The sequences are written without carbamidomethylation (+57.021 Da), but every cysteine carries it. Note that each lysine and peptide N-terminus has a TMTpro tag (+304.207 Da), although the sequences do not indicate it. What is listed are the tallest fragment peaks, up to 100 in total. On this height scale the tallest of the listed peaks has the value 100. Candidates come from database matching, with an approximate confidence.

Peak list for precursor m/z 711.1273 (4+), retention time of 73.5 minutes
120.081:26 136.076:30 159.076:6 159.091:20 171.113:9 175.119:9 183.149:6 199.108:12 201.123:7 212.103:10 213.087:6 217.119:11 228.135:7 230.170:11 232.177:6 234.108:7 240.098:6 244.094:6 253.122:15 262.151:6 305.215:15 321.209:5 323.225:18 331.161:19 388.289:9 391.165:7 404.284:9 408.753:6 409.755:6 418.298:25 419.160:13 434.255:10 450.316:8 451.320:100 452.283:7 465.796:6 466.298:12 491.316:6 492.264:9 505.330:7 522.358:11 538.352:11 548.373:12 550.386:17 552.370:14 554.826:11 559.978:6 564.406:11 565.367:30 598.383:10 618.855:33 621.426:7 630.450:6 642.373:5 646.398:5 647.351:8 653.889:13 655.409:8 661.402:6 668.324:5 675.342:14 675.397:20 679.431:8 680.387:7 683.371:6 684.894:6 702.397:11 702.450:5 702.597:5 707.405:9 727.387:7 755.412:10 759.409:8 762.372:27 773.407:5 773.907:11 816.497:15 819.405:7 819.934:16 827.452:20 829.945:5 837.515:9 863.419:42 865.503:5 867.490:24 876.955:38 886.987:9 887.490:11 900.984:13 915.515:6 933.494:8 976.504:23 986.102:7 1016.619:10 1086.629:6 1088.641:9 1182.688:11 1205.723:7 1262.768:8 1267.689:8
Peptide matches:
#1 IPQSHIQQICENILTSGENLSR | high
Modified residues: only the fixed ones | Elemental formula: C114[13C]7H202N34[15N]2O40S | Error: +0.9 ppm | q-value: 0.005 | Source protein: Glutathione S-transferase LANCL1 (Lancl1, O89112) | Position in protein: 174-195 | Residues whose order the peaks leave open: P2-H5, I6-Q7, G17-L20
Explained peaks:
| m/z | ion |
|---|---|
| 175.119 | y_1 |
| 262.151 | y_2 |
| 305.215 | cleaved tag |
| 418.298 | b_1 |
| 434.255 | b_5++ |
| 554.826 | b_7++ |
| 618.855 | b_8++ |
| 675.342 | y_6 |
| 675.397 | b_9++ |
| 755.412 | b_10++ |
| 762.372 | y_7 |
| 819.934 | b_11++ |
| 863.419 | y_8 |
| 876.955 | b_12++ |
| 933.494 | b_13++ |
| 976.504 | y_9 |

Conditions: The sample under study is from Mus musculus. Streptavidin bead enrichment of biotinylated proteins, on-bead trypsin digestion, TMTpro labelling, pooling, high-pH reversed-phase fractionation (6 or 12 fractions); nanoLC on Accucore C18 with FAIMS on Orbitrap Exploris 480 or Ascend, HCD MS2. Sample conditions: extract: streptavidin-enriched biotinylated proteins; fraction: fraction 8. The proteins had been digested by trypsin. MS2 fragmentation method: HCD.